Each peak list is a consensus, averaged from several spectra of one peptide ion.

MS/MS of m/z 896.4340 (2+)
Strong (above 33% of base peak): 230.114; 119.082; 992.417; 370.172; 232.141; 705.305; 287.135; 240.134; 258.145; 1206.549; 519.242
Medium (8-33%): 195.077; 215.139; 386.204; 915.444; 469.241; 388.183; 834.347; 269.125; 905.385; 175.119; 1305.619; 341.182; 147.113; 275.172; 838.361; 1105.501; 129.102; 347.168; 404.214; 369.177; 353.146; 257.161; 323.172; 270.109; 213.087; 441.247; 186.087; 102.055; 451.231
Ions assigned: y1+ +K 147.113, y2+ +Q 275.172, y3+ +E 404.214, y4+ +D 519.242, y6+ +GE 705.305, y7+ +E 834.347, y8+ +A 905.385, y9+ +S 992.417, y10+ +I 1105.501, y11+ +T 1206.549, y12+ +V 1305.619, b2+ +TQ 230.114, b3+ +G 287.135, b4+ +T 388.183, y1-H2O+ 129.102, y2-H2O+ 257.161, y2-NH3+ 258.145, y3-H2O+ 386.204, b2-NH3+ 213.087, b3-H2O+ 269.125, b3-NH3+ 270.109, b4-H2O+ 370.172, b5-H2O+ 469.241, int(QG) 186.087, int(TI) 215.139, imm. E 102.055
Rank 1: TQGTVVTISAEGEDEQK
Assignment confidence: 0.99
Mods: none | Monoisotopic mass: 1790.8534 Da | Explained intensity: 68% | Residues whose order the peaks leave open: T1-Q2, G12-E13

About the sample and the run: In terms of species, the sample is from Escherichia coli. Precursors were fragmented using HCD.